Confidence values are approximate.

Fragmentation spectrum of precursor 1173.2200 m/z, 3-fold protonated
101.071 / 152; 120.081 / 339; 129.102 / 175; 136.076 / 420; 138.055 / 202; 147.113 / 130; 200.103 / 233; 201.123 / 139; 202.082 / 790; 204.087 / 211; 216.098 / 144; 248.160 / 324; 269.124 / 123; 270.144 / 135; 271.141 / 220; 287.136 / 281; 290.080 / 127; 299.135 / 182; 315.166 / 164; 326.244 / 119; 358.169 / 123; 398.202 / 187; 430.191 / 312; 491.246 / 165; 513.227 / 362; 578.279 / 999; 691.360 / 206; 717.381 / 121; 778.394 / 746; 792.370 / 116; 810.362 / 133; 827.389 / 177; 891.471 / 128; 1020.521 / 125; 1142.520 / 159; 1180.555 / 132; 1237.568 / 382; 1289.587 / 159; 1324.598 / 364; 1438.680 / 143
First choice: SNLDPSNVDSLFYAAQASQALSGC(+57.02)EISISNETK with an M+1 precursor - 0.85
Modified residues: carbamidomethylation on C24; Calculated mass: 3515.6362 Da; Explained intensity: 89%; Backbone bonds with an ion: 17 of 32; From protein: Dolichyl-diphosphooligosaccharide--protein glycosyltransferase subunit 2 (RPN2, P04844); Residues: 77-109; Taxon: Homo sapiens
Matched peaks:
578.279: y5
202.082: b2
778.394: y7
136.076: immonium Y
1237.568: y11
1324.598: y12
513.227: int PSNVD
120.081: immonium F
248.160: y2
430.191: b4
287.136: int QAS
200.103: int AQ
271.141: int AAQ
691.360: y6
398.202: int PSNV
299.135: int PSN
827.389: b8
129.102: y1-H2O
491.246: y4
315.166: b3
1142.520: b11
1289.587: b12
101.071: immonium Q
216.098: int SQ
201.123: int SL
810.362: b8-NH3
1180.555: y10
147.113: y1
891.471: y8
290.080: int C(+57.02)E
1020.521: y9
358.169: int AQAS
269.124: int QAS-H2O

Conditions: Source species: Homo sapiens. Conditions of this sample: material: ejaculated spermatozoa. The peptides result from digestion with trypsin. Fragment ions were generated by HCD.